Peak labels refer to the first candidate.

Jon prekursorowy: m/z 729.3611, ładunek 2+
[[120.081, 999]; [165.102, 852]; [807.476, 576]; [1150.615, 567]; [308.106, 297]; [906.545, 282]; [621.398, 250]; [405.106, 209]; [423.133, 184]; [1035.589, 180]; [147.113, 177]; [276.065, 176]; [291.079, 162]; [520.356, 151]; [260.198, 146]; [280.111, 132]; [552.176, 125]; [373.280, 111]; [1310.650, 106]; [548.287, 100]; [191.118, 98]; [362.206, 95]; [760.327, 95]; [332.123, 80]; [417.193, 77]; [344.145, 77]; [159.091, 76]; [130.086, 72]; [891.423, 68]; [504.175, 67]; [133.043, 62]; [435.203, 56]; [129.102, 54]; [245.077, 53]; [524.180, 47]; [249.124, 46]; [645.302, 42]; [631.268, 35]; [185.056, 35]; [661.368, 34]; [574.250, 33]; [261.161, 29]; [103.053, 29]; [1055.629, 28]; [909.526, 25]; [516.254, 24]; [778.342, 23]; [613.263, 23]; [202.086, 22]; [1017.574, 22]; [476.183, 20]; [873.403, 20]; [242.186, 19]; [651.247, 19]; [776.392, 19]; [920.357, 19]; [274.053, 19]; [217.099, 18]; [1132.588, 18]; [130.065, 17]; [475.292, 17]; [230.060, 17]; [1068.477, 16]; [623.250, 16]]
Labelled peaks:
immonium F: 120.081
y1-H2O: 129.102
y1-NH3: 130.086
immonium C(cam): 133.043
y1: 147.113
immonium W: 159.091
y2-H2O: 242.186
internal DE: 245.077
internal TF: 249.124
y2: 260.198
internal FL: 261.161
internal C[+57.0215]D: 276.065
a2: 280.111
b2: 308.106
internal DEV: 344.145
internal TFL: 362.206
y3: 373.280
internal C[+57.0215]DE: 405.106
internal WTF-H2O: 417.193
b3: 423.133
internal WTF: 435.203
internal TFLI: 475.292
internal C[+57.0215]DEV: 504.175
a4: 524.180
internal WTFL: 548.287
b4: 552.176
y5: 621.398
a5: 623.250
b5: 651.247
y6: 807.476
y7: 906.545
b7-H2O: 920.357
y8-H2O: 1017.574
y8: 1035.589
y9: 1150.615
y10: 1310.650
ID: FC[+57.0215]DEVWTFLIK [99%]
Molecular formula: C70H100N14O18S
Intensity explained: 73%
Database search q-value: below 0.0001
Protein match: Transcription initiation factor IIA subunit 2 (SMACR_04761, A0A8S9A8S0)
Location: 74-84
Organism: Sordaria macrospora
Residues whose order the peaks leave open: T7-F8

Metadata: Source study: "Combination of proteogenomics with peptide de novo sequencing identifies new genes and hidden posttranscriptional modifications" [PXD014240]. organism=Sordaria macrospora. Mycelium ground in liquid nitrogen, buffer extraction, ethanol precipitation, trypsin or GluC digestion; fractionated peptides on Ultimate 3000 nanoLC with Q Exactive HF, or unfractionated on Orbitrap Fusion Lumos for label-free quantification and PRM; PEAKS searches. Conditions of this sample: strain: R19027 (wild type); genotype: wild type; genome: PRJNA391581; material: mycelium; time: 7 days; medium: BMM liquid medium; method: trypsin digestion, pH 8. Enzyme: trypsin.